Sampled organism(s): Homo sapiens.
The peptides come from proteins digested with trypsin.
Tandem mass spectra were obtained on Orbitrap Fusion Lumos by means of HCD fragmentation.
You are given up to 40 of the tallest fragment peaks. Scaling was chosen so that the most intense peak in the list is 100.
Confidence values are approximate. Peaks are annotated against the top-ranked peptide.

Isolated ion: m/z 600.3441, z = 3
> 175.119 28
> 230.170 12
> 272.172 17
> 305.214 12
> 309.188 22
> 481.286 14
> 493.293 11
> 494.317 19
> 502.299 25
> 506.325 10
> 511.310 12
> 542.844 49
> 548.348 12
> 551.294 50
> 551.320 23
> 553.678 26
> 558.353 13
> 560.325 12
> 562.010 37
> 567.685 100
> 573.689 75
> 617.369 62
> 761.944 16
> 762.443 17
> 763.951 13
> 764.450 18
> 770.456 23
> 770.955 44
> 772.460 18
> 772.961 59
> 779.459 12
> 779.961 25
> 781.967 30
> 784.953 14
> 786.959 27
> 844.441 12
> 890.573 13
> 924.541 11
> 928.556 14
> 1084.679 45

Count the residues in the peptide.
The peptide is 10 residues long.

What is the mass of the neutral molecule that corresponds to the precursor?
The calculation (m/z − 1.00728) × 3 returns 1798.010 Da.

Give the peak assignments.
175.119 -> y1, 305.214 -> tag ion, 309.188 -> b3-H3PO4^2+, 494.317 -> y6^2+, 542.844 -> y7^2+, 548.348 -> b2, 567.685 -> parent-H3PO4^3+, 617.369 -> b3-H3PO4, 890.573 -> y5, 1084.679 -> y7

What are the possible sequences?
[TMTpro]-SRS[Phospho]PPPVSK[TMTpro]R
Probability: 0.99

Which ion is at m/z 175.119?
m/z 175.119 corresponds to y1, i.e. the last residue (R), charge 1+.

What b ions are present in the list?
b2.

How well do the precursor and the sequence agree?
Referenced to the computed m/z of 600.3443, the error is -0.4 ppm.

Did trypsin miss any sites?
No cut occurred after R2 and K9, so the count is 2.